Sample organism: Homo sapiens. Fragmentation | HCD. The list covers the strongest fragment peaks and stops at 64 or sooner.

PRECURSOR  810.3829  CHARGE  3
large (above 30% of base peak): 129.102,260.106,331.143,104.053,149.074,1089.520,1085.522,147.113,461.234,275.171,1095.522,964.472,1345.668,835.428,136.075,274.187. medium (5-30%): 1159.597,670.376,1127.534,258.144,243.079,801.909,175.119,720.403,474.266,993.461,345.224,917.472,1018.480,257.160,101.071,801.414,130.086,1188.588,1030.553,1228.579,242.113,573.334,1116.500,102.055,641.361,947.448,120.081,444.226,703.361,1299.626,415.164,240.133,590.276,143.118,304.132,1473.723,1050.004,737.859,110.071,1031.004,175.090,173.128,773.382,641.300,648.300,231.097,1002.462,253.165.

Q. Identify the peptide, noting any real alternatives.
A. {"MQAISNNKDQATYEDFVEGLR": 0.99}

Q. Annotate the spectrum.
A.
- 260.106: b2
- 331.143: b3
- 104.053: imm. M
- 1085.522: y19 2+
- 964.472: y8
- 835.428: y7
- 136.075: imm. Y
- 1127.534: y9
- 243.079: b2-NH3
- 175.119: y1
- 720.403: y6
- 474.266: y4
- 993.461: y17 2+
- 345.224: y3
- 101.071: imm. Q
- 1228.579: y10
- 573.334: y5
- 102.055: imm. E
- 947.448: y8-NH3
- 120.081: imm. F
- 444.226: b4
- 1299.626: y11
- 1050.004: y18 2+
- 1002.462: b9

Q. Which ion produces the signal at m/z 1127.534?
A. The m/z 1127.534 peak is y9, meaning the last 9 residues (YEDFVEGLR), charge 1+.

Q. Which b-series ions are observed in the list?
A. b2, b3, b4 and b9.

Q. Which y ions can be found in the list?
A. y1, y3, y4, y5, y6, y7, y8, y9, y10, y11, y17, y18 and y19.